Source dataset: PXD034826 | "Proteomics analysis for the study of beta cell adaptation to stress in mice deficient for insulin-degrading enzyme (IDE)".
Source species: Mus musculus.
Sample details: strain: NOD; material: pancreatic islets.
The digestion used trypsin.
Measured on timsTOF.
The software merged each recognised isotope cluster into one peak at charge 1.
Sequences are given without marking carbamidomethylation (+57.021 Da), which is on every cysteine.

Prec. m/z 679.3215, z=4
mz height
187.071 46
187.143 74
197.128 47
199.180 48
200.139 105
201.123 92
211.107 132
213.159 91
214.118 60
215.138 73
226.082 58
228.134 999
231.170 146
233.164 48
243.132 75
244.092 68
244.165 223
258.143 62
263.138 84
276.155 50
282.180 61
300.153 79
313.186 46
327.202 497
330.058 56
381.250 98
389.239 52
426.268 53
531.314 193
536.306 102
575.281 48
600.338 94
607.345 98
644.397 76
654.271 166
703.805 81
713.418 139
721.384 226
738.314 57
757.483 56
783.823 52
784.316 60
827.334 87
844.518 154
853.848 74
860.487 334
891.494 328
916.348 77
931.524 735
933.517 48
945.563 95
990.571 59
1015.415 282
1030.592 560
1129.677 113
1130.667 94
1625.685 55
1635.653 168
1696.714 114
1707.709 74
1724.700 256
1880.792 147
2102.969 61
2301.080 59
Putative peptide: AVENPTATEIQDVCSAVGLNAFLEK and a calcium ion in place of two protons (+37.947 Da), position not fixed by the fragments 40%
Neutral mass: 2713.257 Da
Matched peaks:
| m/z | ion |
|---|---|
| 228.134 | int AVG |
| 258.143 | y2-18 |
| 276.155 | y2 |
| 300.153 | b3 |
| 389.239 | y3 |
| 536.306 | y4 |
| 607.345 | y5 |
| 721.384 | y6 |
| 891.494 | y8 |
| 990.571 | y9 |
| 1635.653 | b15-18 |
| 1696.714 | a16 |
| 1707.709 | b16-17 |
| 1724.700 | b16 |
| 1880.792 | b18 |
| 2102.969 | y19 |
| 2301.080 | y21 |